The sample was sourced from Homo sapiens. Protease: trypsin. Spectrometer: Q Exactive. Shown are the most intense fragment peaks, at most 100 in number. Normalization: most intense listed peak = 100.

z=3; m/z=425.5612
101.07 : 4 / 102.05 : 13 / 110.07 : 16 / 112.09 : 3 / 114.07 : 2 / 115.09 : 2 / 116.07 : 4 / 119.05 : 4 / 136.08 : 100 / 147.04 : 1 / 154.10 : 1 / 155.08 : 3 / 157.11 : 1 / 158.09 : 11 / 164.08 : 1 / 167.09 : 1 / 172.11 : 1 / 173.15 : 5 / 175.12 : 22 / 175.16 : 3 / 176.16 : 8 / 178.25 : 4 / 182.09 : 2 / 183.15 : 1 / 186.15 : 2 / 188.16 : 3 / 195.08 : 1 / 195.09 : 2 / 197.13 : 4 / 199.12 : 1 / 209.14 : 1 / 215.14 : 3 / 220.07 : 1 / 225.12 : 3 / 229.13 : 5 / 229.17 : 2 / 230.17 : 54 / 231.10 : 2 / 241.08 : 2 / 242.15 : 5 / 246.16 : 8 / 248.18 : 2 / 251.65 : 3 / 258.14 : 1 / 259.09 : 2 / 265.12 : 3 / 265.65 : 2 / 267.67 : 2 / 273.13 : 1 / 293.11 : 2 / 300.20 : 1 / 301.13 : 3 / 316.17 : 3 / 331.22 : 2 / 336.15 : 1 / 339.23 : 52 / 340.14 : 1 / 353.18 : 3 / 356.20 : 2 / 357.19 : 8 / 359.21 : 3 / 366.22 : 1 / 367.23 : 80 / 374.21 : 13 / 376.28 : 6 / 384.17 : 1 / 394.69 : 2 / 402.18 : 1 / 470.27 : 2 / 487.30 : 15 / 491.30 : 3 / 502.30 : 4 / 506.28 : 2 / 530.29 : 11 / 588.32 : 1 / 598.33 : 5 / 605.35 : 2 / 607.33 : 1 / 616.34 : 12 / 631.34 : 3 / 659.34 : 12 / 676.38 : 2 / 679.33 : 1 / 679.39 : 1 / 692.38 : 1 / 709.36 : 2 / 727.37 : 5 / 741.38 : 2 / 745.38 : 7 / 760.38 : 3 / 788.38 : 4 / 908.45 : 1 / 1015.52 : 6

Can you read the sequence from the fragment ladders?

From precursor m/z 425.5612 and charge 3+, the neutral mass comes to 1273.662 Da.

y series from the C-terminal end, starting value H2O + H+ (19.018):
y1 175.12: +156.10 = R
y2 246.16: +71.04 = A
y3 374.21: +128.05 = Q
y4 487.30: +113.09 = L/I
y5 616.34: +129.04 = E
y6 745.38: +129.04 = E
y7 908.45: +163.07 = Y
Subtracting the last y ion from MH+: 366.22 = H with the terminal +229.16

Reading from the N-terminal end, the b series starts at a proton (1.007):
b1 367.23: +366.22 = H with the terminal +229.16
b2 530.29: +163.06 = Y
b3 659.34: +129.05 = E
b4 788.38: +129.04 = E

We match the spectrum to [TMT6plex]-HYEELQAR, calculated mass 1273.662 Da. The masses do not tell L from I, so that choice is not read from the ladders.

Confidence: confident, 99%
Fragment matches:
136.08,imm. Y
367.23,b1
230.17,cleaved tag
339.23,a1
175.12,y1
110.07,imm. H
487.30,y4
102.05,imm. E
374.21,y3
616.34,y5
659.34,b3
530.29,b2
158.09,y1-NH3
246.16,y2
357.19,y3-NH3
745.38,y6
727.37,y6-H2O
229.13,y2-NH3
242.15,int. LQ
598.33,y5-H2O
101.07,imm. Q
788.38,b4
502.30,a2
265.12,int. YE-CO
760.38,a4
631.34,a3
112.09,imm. R-NH3
293.11,int. YE
259.09,int. EE
394.69,b4++
241.08,int. EE-H2O
356.20,y3-H2O
265.65,b2++
231.10,int. EE-CO
470.27,y4-NH3
908.45,y7
157.11,y1-H2O